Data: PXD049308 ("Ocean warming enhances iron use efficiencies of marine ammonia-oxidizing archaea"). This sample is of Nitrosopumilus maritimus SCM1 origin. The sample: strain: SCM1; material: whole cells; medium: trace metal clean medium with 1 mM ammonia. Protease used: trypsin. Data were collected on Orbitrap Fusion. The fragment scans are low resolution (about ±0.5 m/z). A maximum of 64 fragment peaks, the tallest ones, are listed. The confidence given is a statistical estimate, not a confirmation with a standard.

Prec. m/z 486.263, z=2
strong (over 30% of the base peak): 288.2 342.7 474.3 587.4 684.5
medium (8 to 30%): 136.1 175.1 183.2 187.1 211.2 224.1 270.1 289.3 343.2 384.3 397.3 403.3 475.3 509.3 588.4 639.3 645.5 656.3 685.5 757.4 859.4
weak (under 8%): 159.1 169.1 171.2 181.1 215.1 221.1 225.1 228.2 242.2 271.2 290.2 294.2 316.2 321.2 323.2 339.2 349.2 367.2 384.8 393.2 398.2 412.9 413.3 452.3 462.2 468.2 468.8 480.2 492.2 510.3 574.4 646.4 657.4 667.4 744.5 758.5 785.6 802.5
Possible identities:
  EGTPLADIR, 99%
Modified residues: none | Chemical formula: C41H70N12O15 | Bond coverage: 7 of 8 | Order taken from the database: E1-G2
Ions assigned: {"288.2": "y2", "684.5": "y6", "342.7": "y6 2+", "474.3": "y4", "587.4": "y5", "685.5": "y6 isotope", "187.1": "b2", "175.1": "y1", "384.3": "y7-H2O 2+", "475.3": "y4 isotope", "403.3": "y3", "588.4": "y5 isotope", "270.1": "b3-H2O", "656.3": "a7", "169.1": "b2-H2O", "367.2": "b4-H2O", "480.2": "b5-H2O", "159.1": "a2", "294.2": "y5 2+", "393.2": "y7 2+", "785.6": "y7"}